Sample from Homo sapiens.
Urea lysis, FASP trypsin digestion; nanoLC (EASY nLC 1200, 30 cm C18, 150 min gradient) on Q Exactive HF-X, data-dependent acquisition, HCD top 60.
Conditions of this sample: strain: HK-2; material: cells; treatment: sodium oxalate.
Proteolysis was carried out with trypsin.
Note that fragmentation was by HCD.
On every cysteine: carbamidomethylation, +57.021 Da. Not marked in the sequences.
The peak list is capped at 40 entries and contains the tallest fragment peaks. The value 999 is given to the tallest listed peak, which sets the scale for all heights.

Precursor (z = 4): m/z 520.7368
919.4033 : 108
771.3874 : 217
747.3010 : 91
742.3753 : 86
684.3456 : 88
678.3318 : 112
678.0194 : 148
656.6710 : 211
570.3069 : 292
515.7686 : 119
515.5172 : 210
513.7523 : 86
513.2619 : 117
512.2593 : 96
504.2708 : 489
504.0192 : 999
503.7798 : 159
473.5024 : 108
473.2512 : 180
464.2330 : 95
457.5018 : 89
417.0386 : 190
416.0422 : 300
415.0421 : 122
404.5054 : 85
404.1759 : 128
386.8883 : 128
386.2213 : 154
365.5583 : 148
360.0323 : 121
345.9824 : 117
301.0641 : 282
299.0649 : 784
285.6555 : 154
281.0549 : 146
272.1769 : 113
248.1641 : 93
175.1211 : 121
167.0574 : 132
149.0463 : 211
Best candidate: CPLHSCVSCHASNPSNPR 90%
Molecular formula: C82H130N30O28S3
Monoisotopic mass: 2078.8833 Da
Mass error: +16.7 ppm
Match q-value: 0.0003
Protein: Histone-lysine N-methyltransferase NSD2 (NSD2, O96028)
Species: Homo sapiens
Order not shown by the fragments: C1-A11
Matched peaks: y1+ +R at 175.1211, y2+ +P at 272.1769, y3+ +N at 386.2213, y4+ +S at 473.2512, y5+ +P at 570.3069, y5++ at 285.6555, y6+ +N at 684.3456, y7+ +S at 771.3874, b13-NH3++ at 747.3010